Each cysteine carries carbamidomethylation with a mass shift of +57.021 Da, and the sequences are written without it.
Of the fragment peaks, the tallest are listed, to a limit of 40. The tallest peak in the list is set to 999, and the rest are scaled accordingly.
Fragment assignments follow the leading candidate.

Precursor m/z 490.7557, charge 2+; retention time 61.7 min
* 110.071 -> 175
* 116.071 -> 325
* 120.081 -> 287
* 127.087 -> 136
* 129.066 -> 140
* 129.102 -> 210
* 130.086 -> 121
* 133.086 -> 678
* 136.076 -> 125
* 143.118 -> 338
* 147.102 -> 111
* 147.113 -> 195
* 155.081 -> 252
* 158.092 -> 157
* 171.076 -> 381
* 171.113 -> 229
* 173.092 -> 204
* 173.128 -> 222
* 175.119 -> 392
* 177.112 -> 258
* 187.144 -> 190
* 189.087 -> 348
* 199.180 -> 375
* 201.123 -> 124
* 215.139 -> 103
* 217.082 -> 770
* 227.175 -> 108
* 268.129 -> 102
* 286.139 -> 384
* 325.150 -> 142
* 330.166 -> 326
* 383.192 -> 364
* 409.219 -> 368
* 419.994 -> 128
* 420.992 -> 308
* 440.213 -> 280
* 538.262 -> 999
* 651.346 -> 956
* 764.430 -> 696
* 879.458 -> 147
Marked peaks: imm(Y) (136.076), y1-NH3 (158.092), y1 (175.119), a2 (189.087), internal-LL-CO (199.180), b2 (217.082), internal-LL (227.175), b3 (330.166), y3 (409.219), y4 (538.262), y5 (651.346), y6 (764.430), y7 (879.458)
Top hit: TDLLEAYR (almost certain, 99%)
PTMs: none
Chemical formula: C43H69N11O15
Calculated monoisotopic mass: 979.4975 Da
Error: -0.6 ppm
Explained intensity: 47%
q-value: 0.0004

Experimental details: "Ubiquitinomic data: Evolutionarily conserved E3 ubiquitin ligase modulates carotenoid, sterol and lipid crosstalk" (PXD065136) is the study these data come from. Species of origin: Phaffia rhodozyma. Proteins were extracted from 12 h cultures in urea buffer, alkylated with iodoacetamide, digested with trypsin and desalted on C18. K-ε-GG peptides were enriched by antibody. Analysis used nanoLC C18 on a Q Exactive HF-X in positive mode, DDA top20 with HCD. Recorded for this sample: strain: CBS 6938; material: cells; time: 12 h culture; extract: K-ε-GG ubiquitin remnant peptide enrichment. Digestion: trypsin. How were the spectra acquired? On Q Exactive HF-X, using HCD.